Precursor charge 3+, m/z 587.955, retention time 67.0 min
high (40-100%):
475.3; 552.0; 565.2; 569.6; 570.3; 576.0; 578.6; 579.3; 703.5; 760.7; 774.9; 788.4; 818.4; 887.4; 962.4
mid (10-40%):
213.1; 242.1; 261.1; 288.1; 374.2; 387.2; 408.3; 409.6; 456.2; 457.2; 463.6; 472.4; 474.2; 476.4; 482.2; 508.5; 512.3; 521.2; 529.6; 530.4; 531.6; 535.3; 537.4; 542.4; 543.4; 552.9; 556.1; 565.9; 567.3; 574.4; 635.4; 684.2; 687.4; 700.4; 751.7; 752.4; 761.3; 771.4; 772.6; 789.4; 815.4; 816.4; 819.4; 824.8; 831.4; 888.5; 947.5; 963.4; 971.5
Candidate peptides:
* IKAGGGTN[Deamidated]N[Deamidated]EDDLTLGGK (prob. 0.95)
Explained intensity: 33%; Cleavages seen: 8 of 17; Precursor neutral mass: 1760.843 Da
Identified fragments:
- 242.1: b2
- 261.1: y3
- 374.2: y4
- 408.3: b9(2+)
- 474.2: y9(2+)
- 475.3: y5
- 476.4: y5 M+1
- 521.2: b11-H2O(2+)
- 530.4: b11(2+)
- 567.3: b7-H2O
- 635.4: b13-H2O(2+)
- 700.4: b8
- 703.5: y7
- 751.7: b15(2+)
- 760.7: y16(2+)
- 815.4: b9
- 816.4: b9 M+1
- 818.4: y8
- 819.4: y8 M+1
- 947.5: y9

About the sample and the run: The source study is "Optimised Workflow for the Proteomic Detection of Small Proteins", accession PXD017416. Peptides were generated by digestion with trypsin. Fragment ions were generated by CID. MS2 resolution: low (0.5 m/z tolerance).